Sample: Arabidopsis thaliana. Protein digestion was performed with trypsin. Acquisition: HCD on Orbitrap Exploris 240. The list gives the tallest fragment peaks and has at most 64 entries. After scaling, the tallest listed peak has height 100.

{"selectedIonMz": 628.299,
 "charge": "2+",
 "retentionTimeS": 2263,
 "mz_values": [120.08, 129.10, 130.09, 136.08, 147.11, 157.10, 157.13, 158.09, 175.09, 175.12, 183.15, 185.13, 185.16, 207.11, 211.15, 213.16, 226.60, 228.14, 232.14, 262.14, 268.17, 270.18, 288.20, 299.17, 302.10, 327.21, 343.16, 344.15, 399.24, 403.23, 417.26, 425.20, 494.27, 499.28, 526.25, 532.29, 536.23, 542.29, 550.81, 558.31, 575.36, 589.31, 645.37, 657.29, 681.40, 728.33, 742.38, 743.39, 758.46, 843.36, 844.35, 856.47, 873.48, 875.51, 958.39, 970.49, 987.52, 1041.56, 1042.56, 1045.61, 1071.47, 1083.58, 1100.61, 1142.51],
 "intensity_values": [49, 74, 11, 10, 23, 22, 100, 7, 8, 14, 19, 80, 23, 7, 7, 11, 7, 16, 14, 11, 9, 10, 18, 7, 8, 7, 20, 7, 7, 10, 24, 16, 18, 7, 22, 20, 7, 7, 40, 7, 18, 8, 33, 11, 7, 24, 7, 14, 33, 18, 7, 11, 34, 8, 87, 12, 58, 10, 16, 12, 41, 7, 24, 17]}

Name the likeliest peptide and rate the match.
LALN[Deamidated]DAMTYDK 0.99

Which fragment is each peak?
ion	m/z
y1	147.11
y2	262.14
y3	425.20
y4	526.25
y5	657.29
y6	728.33
y7	843.36
y8	958.39
y9	1071.47
y9^2	536.23
y10	1142.51
b2	185.13
y1-H2O	129.10
y1-NH3	130.09
a2	157.13
int N[Deamidated]DA	302.10
int LN[Deamidated]D	344.15
imm(Y)	136.08

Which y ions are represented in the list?
y1, y2, y3, y4, y5, y6, y7, y8, y9 and y10.

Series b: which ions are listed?
b2.